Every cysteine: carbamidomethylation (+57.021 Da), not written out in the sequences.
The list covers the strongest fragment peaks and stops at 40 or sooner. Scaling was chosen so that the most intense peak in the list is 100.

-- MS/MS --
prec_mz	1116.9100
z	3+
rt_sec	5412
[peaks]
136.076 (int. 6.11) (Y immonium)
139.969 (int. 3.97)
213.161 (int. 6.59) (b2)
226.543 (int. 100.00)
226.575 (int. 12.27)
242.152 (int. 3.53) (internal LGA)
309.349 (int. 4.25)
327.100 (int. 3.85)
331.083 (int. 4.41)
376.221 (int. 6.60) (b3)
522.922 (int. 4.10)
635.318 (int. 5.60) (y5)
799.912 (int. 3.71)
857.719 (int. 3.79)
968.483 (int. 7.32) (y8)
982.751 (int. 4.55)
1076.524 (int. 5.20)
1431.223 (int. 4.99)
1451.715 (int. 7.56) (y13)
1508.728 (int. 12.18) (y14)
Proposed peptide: VLYLGAASGTSVSHVADIVGPEGTVYAVEFSPR (confidence 60%)
Observed mass: 3347.708 Da

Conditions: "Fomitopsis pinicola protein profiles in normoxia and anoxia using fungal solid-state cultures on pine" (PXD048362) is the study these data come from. The biological material was derived from Fomitopsis pinicola. The sample was digested using trypsin. The measurements were made on Orbitrap Exploris 480.